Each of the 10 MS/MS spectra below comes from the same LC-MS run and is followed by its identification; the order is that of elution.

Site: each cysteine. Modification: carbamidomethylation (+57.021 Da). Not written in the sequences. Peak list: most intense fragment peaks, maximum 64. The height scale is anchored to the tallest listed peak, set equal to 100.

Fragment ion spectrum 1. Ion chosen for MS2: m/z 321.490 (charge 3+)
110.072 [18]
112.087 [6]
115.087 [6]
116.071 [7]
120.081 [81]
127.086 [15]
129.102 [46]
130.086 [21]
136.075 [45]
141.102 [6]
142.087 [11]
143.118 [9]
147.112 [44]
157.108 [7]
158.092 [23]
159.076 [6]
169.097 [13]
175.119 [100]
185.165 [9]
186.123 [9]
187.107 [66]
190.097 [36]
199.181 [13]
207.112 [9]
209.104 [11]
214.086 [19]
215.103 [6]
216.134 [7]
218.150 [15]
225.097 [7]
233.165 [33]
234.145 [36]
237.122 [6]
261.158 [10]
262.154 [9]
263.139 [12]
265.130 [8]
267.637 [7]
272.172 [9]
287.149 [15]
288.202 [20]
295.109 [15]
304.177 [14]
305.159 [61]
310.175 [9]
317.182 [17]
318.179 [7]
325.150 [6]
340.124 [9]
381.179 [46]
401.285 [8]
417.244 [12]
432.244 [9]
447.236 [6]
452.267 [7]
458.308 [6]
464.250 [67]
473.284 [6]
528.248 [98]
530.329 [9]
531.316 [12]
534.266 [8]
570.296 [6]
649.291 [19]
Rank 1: DVVDSHYK
Confidence in the match: firm, 99%
Modifications: none; Formula: C42H63N11O15
Ion assignments:
- imm. H, 110.072
- y1-H2O, 129.102
- y1-NH3, 130.086
- imm. Y, 136.075
- y1, 147.112
- a2, 187.107
- b2, 215.103
- y4(2+), 267.637
- y2, 310.175
- y5(2+), 325.150
- y3, 447.236
- y4, 534.266
- y5, 649.291

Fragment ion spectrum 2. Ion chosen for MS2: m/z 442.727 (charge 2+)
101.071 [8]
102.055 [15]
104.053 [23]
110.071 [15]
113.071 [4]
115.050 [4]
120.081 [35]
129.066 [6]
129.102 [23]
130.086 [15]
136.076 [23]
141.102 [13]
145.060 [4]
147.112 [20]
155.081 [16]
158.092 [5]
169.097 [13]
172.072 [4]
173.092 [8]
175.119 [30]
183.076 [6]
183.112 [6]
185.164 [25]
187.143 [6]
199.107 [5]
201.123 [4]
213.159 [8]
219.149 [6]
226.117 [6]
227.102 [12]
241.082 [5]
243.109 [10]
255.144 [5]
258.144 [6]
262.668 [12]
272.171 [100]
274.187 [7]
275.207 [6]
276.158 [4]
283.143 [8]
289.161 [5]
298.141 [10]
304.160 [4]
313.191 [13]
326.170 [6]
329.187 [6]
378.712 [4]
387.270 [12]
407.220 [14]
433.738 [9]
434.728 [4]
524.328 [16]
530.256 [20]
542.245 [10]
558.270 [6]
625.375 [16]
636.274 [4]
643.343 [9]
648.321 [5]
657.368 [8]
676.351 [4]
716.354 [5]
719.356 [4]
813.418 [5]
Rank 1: APEVTDPR
Confidence in the match: firm, 99%
Modifications: none; Formula: C37H61N11O14
Ion assignments:
- imm. E, 102.055
- a2, 141.102
- y1-NH3, 158.092
- b2, 169.097
- y1, 175.119
- y2-NH3, 255.144
- y2, 272.171
- b3, 298.141
- int(PEV), 326.170
- int(PEVTD), 542.245
- y6, 716.354

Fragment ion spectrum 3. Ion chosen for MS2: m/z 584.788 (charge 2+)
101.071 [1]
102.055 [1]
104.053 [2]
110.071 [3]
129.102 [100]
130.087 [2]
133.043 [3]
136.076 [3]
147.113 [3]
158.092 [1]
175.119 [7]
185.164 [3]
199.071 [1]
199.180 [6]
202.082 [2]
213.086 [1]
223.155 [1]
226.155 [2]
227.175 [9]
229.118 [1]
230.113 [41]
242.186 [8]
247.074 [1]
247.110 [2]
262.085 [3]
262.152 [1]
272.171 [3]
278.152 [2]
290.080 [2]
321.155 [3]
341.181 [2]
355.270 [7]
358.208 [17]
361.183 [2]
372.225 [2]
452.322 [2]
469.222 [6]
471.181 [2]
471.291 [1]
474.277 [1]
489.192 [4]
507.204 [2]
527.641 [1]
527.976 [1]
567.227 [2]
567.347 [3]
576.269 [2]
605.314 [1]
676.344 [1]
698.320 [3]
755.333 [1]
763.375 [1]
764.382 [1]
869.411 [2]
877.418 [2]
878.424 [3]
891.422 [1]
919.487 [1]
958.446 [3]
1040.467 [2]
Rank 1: KGDIYNEAMK
Confidence in the match: good, 90%
Modifications: none; Formula: C50H81N13O17S
Ion assignments:
- imm. E, 102.055
- imm. M, 104.053
- y1-H2O, 129.102
- y1-NH3, 130.087
- imm. Y, 136.076
- y1, 147.113
- y2, 278.152
- precursor-NH3(2+), 576.269
- y6, 755.333
- b8, 891.422
- y9, 1040.467
Likely also present: CENSAMLGER, charge 2, m/z 583.75; its peaks: y1 175.119, b2 290.080, y3 361.183, y6 676.344, y7 763.375, y8 877.418

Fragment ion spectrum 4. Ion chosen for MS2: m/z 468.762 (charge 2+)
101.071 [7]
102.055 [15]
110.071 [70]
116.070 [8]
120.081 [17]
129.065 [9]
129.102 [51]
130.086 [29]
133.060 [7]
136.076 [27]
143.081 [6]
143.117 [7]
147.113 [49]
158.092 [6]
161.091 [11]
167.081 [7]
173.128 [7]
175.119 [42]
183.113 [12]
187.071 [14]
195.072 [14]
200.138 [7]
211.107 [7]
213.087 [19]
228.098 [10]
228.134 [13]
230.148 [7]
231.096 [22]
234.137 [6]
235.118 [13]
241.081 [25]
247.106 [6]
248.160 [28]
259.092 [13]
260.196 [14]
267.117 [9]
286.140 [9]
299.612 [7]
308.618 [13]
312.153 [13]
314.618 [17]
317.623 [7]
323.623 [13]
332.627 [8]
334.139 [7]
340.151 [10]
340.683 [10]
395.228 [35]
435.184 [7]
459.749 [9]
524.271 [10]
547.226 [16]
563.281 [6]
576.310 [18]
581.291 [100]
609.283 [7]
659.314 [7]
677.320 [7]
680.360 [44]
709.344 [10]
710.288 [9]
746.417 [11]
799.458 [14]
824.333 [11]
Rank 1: HPDVVEIK
Confidence in the match: firm, 99%
Modifications: none; Formula: C42H69N11O13
Ion assignments:
- imm. E, 102.055
- imm. H, 110.071
- y1-H2O, 129.102
- y1-NH3, 130.086
- y1, 147.113
- b2, 235.118
- y2, 260.196
- int(PDV), 312.153
- precursor-H2O(2+), 459.749
- b6-H2O, 659.314
- b6, 677.320
- y7, 799.458

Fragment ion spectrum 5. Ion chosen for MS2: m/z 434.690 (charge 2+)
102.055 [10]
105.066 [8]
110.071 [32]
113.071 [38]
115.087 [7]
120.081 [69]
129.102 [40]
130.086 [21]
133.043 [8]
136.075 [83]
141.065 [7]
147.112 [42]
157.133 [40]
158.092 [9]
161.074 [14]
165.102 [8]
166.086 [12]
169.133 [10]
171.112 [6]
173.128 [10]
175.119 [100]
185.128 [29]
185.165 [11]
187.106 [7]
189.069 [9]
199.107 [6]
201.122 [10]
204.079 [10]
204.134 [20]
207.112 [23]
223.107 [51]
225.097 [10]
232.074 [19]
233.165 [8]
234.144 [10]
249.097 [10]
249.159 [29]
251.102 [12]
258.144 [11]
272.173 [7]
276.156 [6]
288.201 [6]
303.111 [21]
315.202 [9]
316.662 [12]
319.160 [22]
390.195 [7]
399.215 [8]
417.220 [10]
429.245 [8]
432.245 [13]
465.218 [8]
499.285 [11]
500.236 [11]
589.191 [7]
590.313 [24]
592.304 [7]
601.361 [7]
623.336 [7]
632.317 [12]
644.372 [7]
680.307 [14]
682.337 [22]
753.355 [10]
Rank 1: GMAAMMEK
Confidence in the match: good, 90%
Modifications: none; Formula: C34H61N9O11S3
Ion assignments:
- imm. E, 102.055
- y1-H2O, 129.102
- y1-NH3, 130.086
- y1, 147.112
- a2, 161.074
- b2, 189.069
- y2-H2O, 258.144
- y2, 276.156
- y6, 680.307

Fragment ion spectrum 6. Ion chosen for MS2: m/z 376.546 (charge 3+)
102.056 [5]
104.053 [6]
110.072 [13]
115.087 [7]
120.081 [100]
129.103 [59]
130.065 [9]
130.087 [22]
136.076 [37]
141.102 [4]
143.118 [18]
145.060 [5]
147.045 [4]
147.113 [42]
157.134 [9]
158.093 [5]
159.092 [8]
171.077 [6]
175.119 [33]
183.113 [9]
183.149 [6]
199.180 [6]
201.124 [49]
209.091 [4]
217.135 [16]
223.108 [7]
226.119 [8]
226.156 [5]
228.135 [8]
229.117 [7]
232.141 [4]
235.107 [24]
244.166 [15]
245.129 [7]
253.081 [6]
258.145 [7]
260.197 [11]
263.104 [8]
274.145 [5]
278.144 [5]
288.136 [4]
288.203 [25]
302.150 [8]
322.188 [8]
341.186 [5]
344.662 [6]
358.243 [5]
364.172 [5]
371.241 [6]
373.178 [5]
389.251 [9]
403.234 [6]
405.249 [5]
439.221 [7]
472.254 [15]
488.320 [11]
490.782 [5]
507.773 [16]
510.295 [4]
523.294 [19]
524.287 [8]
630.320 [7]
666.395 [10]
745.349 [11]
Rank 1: FGNHDVVVLK
Confidence in the match: good, 90%
Modifications: none; Formula: C52H82N14O14
Ion assignments:
- imm. H, 110.072
- imm. F, 120.081
- y1-H2O, 129.103
- y1-NH3, 130.087
- y1, 147.113
- y2, 260.197
- y7(2+), 405.249
- y9(2+), 490.782

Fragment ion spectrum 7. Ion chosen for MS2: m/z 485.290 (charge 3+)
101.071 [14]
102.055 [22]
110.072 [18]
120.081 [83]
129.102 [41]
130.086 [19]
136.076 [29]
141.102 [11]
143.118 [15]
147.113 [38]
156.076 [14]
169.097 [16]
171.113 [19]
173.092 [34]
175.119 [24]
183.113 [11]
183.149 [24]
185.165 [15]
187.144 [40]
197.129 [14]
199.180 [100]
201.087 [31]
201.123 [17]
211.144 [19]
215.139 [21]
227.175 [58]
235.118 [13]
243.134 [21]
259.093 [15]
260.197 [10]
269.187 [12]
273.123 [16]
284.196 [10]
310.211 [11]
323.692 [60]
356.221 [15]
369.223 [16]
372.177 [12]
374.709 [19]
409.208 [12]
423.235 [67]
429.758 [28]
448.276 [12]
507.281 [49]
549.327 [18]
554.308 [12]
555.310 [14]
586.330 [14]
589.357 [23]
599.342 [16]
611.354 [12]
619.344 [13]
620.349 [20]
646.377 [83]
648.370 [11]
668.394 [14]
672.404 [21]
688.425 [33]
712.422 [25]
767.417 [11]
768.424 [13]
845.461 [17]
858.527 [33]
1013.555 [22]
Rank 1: LLTLPAPHELPPR
Confidence in the match: firm, 99%
Modifications: none; Formula: C68H112N18O17
Ion assignments:
- imm. E, 102.055
- imm. H, 110.072
- y1, 175.119
- a2, 199.180
- b2, 227.175
- b3-H2O, 310.211
- y3, 369.223
- y6(2+), 374.709
- y7(2+), 423.235
- y9(2+), 507.281
- y10-NH3(2+), 555.310
- y5, 611.354
- y7, 845.461
- y9, 1013.555

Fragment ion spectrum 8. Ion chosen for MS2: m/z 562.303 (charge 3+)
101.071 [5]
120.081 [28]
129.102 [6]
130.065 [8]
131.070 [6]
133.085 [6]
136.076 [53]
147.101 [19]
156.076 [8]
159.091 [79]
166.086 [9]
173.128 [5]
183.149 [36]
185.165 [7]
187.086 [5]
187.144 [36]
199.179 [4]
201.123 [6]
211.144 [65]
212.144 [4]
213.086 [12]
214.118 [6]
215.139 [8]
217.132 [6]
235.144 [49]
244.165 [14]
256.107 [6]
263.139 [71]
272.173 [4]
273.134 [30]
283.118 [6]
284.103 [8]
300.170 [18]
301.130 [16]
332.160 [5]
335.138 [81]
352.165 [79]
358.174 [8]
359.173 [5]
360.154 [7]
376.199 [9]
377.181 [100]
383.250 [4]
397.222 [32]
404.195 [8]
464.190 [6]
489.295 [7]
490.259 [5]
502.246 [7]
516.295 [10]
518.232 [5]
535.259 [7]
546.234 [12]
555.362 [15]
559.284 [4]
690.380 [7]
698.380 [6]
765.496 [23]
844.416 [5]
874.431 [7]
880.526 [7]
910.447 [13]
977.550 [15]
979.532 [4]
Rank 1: LVQPPYIDSIEWPK
Confidence in the match: good, 90%
Modifications: none; Formula: C81H121N17O22; Source protein: Probable 6-phosphogluconolactonase 5 (PGL5, Q8LEV7)
Ion assignments:
- imm. Q, 101.071
- y1-H2O, 129.102
- imm. Y, 136.076
- imm. W, 159.091
- a2, 185.165
- y2, 244.165
- y4, 559.284
- b6, 698.380
- y7, 874.431

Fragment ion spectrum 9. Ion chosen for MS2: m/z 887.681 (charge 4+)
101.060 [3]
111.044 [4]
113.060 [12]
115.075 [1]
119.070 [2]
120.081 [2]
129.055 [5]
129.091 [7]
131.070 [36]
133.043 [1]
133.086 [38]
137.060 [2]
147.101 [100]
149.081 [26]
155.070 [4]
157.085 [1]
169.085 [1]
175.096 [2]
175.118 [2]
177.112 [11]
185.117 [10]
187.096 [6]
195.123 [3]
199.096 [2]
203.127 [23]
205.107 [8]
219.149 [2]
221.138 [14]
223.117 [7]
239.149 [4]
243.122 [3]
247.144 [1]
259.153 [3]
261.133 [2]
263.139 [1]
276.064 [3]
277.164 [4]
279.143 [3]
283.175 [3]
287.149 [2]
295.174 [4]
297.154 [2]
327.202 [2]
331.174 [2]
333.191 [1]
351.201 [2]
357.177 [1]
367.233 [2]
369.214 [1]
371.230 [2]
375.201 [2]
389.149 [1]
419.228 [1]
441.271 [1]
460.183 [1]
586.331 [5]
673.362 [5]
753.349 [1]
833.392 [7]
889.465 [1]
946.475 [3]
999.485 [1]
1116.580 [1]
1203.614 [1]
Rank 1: FVPNQEGNICTVCDLAVIGADASGLLCSPSQVR
Confidence in the match: good, 90%
Modifications: only the fixed ones; Formula: C149H243N43O51S3
Ion assignments:
- imm. F, 120.081
- imm. C(cam), 133.043
- y1, 175.118
- a2, 219.149
- b2, 247.144
- y5, 586.331
- y6, 673.362
- y7, 833.392
- y8, 946.475
- b9, 999.485
- y10, 1116.580
- y11, 1203.614

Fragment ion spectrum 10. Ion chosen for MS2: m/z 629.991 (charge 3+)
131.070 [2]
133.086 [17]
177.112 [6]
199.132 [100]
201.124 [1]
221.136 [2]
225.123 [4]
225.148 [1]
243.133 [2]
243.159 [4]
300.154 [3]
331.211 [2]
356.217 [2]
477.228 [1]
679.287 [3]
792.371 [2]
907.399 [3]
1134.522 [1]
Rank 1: [Acetyl]-SLLADLVNLDISDNSEK
Confidence in the match: good, 90%
Modifications: acetylation on the N-terminus; Formula: C80H134N20O32
Ion assignments:
- b2-H2O, 225.123
- b2, 243.133
- b3, 356.217
- y4, 477.228
- y6, 679.287
- y7, 792.371
- y8, 907.399
- y10, 1134.522

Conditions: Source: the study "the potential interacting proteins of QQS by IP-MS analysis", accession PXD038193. The specimen is from Arabidopsis thaliana. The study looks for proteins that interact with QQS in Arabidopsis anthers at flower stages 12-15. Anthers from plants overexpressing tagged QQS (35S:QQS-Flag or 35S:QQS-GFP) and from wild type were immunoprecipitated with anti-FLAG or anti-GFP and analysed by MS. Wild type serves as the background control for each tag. Conditions of this sample: material: anthers; time: flower stage 12-15; genotype: QQS overexpression (35S:QQS-GFP); extract: anti-GFP immunoprecipitation. Digestion protease: trypsin. Recorded with HCD fragmentation (instrument: LTQ).